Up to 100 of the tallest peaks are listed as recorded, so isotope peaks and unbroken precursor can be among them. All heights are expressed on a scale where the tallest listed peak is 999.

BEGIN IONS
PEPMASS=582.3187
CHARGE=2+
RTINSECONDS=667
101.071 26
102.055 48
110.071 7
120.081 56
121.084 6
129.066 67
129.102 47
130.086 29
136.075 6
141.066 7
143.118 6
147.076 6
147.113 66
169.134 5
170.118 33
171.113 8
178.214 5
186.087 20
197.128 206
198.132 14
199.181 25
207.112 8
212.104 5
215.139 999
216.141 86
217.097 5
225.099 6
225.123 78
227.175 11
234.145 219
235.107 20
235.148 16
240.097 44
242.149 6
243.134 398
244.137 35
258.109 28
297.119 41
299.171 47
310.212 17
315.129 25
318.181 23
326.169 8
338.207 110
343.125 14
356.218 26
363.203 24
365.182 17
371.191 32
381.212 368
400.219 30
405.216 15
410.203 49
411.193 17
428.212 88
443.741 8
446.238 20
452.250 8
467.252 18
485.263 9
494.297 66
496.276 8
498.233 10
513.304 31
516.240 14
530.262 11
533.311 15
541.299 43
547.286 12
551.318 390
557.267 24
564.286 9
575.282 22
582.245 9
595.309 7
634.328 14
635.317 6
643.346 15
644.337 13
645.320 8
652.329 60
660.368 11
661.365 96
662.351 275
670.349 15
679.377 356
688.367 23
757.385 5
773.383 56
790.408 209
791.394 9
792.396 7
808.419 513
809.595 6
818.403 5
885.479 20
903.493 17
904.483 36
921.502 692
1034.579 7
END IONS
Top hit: EILEQGLFSK
Posterior probability: 99%
Formula: C53H86N12O17; Monoisotopic mass: 1162.6234 Da; Precursor error: -0.5 ppm; Backbone bonds with an ion: 9 of 9; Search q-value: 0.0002; Neutral mass: 1162.623 Da
Interpreted peaks: 147.113 [y1], 234.145 [y2], 381.212 [y3], 494.297 [y4], 551.318 [y5], 679.377 [y6], 808.419 [y7], 921.502 [y8], 1034.579 [y9], 243.134 [b2], 356.218 [b3], 485.263 [b4], 129.102 [y1-H2O], 130.086 [y1-NH3], 363.203 [y3-H2O], 533.311 [y5-H2O], 661.365 [y6-H2O], 662.351 [y6-NH3], 790.408 [y7-H2O], 791.394 [y7-NH3], 903.493 [y8-H2O], 904.483 [y8-NH3], 452.250 [y8-H2O²⁺], 225.123 [b2-H2O], 338.207 [b3-H2O], 467.252 [b4-H2O], 595.309 [b5-H2O], 652.329 [b6-H2O], 102.055 [a1], 215.139 [a2], 143.118 [internal GL-CO], 171.113 [internal GL], 186.087 [internal QG], 199.181 [internal IL-CO], 207.112 [internal FS-CO], 217.097 [internal FS-H2O], 227.175 [internal IL], 235.107 [internal FS], 240.097 [internal EQ-H2O], 258.109 [internal EQ], 297.119 [internal EQG-H2O], 299.171 [internal QGL], 315.129 [internal EQG], 318.181 [internal GLF], 371.191 [internal LEQ], 428.212 [internal LEQG], 446.238 [internal QGLF], 101.071 [immonium Q], 120.081 [immonium F], 121.084 [immonium F+i], 216.141 [a2+i], 235.148 [y2+i], 244.137 [b2+i], 792.396 [y7-NH3+i]

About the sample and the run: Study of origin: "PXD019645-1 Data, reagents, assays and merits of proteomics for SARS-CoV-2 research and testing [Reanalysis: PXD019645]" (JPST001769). Proteolytic enzyme: trypsin. Spectra from Orbitrap Fusion Lumos.